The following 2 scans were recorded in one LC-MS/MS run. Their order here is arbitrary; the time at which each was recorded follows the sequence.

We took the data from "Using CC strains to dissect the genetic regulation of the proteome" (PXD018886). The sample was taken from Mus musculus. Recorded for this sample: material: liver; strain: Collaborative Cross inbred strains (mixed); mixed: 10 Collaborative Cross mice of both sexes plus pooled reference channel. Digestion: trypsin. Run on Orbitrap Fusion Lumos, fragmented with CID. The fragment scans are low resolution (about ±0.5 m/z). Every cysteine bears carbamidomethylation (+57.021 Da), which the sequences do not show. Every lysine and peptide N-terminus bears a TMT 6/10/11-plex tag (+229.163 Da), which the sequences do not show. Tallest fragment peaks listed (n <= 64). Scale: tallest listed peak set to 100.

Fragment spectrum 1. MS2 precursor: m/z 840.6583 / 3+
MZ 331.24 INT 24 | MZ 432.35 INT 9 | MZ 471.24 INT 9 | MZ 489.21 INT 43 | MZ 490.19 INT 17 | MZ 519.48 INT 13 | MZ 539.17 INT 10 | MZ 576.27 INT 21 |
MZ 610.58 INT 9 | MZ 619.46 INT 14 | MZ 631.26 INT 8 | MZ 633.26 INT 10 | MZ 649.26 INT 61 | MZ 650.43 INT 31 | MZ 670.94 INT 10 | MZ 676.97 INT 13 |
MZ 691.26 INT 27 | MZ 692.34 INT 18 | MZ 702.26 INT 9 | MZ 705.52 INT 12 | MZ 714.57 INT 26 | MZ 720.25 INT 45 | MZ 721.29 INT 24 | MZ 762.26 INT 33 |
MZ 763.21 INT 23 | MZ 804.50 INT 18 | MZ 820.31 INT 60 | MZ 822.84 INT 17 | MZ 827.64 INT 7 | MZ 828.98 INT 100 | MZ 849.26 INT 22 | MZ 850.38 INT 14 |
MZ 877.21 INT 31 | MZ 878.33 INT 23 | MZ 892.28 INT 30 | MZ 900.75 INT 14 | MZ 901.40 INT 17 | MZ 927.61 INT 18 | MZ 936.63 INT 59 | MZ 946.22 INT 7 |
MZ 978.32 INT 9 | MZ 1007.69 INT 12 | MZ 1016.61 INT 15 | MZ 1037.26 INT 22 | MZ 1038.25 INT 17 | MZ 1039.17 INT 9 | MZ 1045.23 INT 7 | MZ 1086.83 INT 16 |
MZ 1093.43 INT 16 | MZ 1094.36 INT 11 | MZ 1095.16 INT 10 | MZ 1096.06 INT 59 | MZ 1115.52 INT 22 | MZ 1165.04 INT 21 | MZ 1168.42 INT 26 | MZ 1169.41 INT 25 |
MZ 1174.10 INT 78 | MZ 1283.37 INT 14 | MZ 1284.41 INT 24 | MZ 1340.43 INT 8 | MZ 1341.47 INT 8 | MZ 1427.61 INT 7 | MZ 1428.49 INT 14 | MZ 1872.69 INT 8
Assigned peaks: 331.24 = y3 +GVR, 432.35 = y4 +T, 489.21 = y5 +G, 649.26 = y6 +C, 720.25 = y7 +A, 978.32 = y9 +EE, 1093.43 = y10 +D, 619.46 = y12^2 +GS, 676.97 = y13^2 +D, 576.27 = b3 +CDA, 691.26 = b4 +D, 762.26 = b5 +A, 877.21 = b6 +D, 1037.26 = b7 +C, 1168.42 = b8 +M, 1283.37 = b9 +D, 1340.43 = b10 +G, 670.94 = b10^2, 1427.61 = b11 +S, 714.57 = b11^2, 900.75 = b14^2 +DEE, 936.63 = b15^2 +A, 1016.61 = b16^2 +C, 1045.23 = b17^2 +G, 471.24 = y5-18, 631.26 = y6-18, 702.26 = y7-18, 849.26 = y8 or a6, 490.19 = y5 M+1, 650.43 = y6 M+1, 721.29 = y7 M+1, 878.33 = b6 M+1, 1038.25 = b7 M+1, 1094.36 = y10 M+1, 1341.47 = b10 M+1
Proposed sequence: CDADADCMDGSDEEACGTGVR
How sure: secure
Elution time: 7.4 minutes

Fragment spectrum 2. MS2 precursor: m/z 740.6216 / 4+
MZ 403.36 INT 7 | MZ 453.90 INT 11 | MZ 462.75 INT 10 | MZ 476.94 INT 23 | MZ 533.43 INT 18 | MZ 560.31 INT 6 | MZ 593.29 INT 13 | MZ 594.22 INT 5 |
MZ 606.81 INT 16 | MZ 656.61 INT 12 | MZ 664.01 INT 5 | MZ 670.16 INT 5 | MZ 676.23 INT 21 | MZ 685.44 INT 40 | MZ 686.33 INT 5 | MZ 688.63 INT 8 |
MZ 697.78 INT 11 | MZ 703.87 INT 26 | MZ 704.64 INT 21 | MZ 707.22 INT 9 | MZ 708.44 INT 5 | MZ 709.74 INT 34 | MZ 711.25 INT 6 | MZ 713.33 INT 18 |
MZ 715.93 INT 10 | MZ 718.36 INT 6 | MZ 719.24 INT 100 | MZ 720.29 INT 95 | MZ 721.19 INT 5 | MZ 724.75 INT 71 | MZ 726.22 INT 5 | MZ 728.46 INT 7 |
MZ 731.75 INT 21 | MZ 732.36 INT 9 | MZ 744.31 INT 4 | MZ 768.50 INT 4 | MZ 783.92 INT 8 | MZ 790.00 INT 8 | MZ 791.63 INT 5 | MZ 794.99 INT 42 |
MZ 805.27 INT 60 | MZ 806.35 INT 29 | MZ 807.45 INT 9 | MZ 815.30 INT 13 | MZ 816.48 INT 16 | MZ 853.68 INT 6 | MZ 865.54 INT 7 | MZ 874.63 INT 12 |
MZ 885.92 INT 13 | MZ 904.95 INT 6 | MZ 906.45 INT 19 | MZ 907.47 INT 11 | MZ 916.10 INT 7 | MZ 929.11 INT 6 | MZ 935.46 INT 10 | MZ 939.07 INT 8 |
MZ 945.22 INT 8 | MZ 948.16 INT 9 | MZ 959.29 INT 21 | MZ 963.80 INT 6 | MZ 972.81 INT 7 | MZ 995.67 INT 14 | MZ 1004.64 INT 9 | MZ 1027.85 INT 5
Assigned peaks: 593.29 = y3 +CGK, 805.27 = y5 +PD, 906.45 = y6 +T, 453.90 = y6^2, 874.63 = y13^2, 948.16 = y14^2 +M(ox), 1004.64 = y15^2 +L, 715.93 = y16^3 +H, 744.31 = b5, 815.30 = b6 +A, 476.94 = b7^2 +H, 533.43 = b8^2 +L, 606.81 = b9^2 +M(ox), 656.61 = b10^2 +V, 885.92 = b14^2, 959.29 = b15^2 +F, 685.44 = b16^3 +H, 719.24 = b17^3 +T, 935.46 = b7-17, 594.22 = y3 M+1, 806.35 = y5 M+1, 907.47 = y6 M+1
Proposed sequence: DASLQAHLM(ox)VQCLGFHTPDCGK
How sure: secure
Elution time: 53.5 minutes